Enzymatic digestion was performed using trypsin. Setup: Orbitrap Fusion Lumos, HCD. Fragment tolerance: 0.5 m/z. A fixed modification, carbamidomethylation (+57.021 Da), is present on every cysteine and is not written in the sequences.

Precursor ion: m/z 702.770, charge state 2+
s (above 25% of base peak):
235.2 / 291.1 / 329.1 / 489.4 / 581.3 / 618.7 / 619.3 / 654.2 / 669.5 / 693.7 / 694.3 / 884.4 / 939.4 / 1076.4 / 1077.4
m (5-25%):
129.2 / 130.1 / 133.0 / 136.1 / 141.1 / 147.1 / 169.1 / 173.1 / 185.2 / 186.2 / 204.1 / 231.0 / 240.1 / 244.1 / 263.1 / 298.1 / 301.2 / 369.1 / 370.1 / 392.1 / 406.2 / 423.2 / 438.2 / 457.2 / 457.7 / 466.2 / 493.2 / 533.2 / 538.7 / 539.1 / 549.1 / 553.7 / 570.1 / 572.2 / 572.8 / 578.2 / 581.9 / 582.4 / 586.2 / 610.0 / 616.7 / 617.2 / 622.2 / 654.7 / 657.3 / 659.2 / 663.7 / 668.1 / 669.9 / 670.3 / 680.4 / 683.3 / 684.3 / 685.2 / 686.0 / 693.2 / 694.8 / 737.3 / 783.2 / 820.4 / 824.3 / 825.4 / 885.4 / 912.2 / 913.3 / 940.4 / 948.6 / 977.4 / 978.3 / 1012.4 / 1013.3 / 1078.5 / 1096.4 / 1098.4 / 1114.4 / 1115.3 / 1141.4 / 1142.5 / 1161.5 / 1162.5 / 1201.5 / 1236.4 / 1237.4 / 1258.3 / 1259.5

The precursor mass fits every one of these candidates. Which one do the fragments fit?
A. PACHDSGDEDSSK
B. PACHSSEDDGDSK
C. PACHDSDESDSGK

Option C: PACHDSDESDSGK. Matched b and y ions stand at 18 for A, 15 for B and 27 for C.

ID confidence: 0.99
Annotation: 129.2 -> y1-18, 141.1 -> a2, 147.1 -> y1, 169.1 -> b2, 186.2 -> y2-18, 204.1 -> y2, 291.1 -> y3, 301.2 -> a3, 329.1 -> b3, 369.1 -> y7^2, 392.1 -> b7^2, 406.2 -> y4, 438.2 -> a4, 466.2 -> b4, 493.2 -> y5, 538.7 -> y10^2, 581.3 -> b5, 618.7 -> y11^2, 622.2 -> y6, 654.2 -> y12^2, 668.1 -> b6, 693.7 -> precursor-18^2, 737.3 -> y7, 783.2 -> b7, 824.3 -> y8, 825.4 -> y8 M+1, 912.2 -> b8, 913.3 -> b8 M+1, 939.4 -> y9, 940.4 -> y9 M+1, 1076.4 -> y10, 1077.4 -> y10 M+1, 1096.4 -> b10-18, 1114.4 -> b10, 1115.3 -> b10 M+1, 1201.5 -> b11, 1236.4 -> y11, 1237.4 -> y11 M+1, 1258.3 -> b12, 1259.5 -> b12 M+1